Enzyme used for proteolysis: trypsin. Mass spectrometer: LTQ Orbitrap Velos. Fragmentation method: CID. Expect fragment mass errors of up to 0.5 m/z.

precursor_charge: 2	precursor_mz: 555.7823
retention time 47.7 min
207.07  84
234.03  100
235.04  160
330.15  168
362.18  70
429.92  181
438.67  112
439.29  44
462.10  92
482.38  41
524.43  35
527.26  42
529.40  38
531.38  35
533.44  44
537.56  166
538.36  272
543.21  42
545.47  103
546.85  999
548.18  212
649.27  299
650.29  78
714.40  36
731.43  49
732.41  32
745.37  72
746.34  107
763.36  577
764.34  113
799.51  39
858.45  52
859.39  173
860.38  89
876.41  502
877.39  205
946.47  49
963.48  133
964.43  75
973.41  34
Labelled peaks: 234.03 y2, 362.18 y3, 548.18 y4, 649.27 y5, 763.36 y6, 876.41 y7, 438.67 y7++, 963.48 y8, 482.38 y8++, 235.04 b2, 462.10 b4, 877.39 b7, 964.43 b8, 745.37 y6-H2O, 746.34 y6-NH3, 858.45 y7-H2O, 429.92 y7-H2O++, 330.15 b3-H2O, 731.43 b6-H2O, 207.07 a2, 859.39 b7-H2O or y7-NH3, 546.85 p-H2O++, 650.29 y5 13C, 764.34 y6 13C
Possible identities: {"FSLNTWQSK": "confident, 99%"}
Chemical formula: C51H75N13O15
Error: -0.5 ppm
Share of listed intensity explained: 81%
Cleavages seen: 8 of 8
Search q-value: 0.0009
Measured neutral mass: 1109.550 Da
Residues the ladder does not order: none